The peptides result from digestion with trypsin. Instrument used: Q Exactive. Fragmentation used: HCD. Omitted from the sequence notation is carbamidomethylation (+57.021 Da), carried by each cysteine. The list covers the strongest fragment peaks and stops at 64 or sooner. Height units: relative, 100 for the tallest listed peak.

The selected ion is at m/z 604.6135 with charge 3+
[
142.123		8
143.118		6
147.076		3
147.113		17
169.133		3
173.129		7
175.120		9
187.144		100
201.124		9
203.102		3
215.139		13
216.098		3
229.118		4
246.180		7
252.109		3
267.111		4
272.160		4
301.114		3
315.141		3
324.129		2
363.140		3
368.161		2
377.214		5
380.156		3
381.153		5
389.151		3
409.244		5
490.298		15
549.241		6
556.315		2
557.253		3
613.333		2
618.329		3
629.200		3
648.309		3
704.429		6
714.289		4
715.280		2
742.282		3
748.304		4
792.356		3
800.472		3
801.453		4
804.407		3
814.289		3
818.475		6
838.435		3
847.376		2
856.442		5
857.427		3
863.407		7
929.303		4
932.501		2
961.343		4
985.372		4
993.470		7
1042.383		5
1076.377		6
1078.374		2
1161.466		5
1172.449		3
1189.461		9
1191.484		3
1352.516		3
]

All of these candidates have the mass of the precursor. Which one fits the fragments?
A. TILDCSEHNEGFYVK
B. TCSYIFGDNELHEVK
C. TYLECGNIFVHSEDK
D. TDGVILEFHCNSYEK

The answer is TILDCSEHNEGFYVK, option A.

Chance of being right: 99%
Matched peaks: 147.113 y1+, 187.144 a2+, 215.139 b2+, 246.180 y2+, 301.114 internal-NEG, 363.140 internal-EHN-H2O, 368.161 internal-GFY, 381.153 internal-EHN, 389.151 internal-LDC, 409.244 y3+, 556.315 y4+, 613.333 y5+, 847.376 y14-NH3++, 993.470 y8+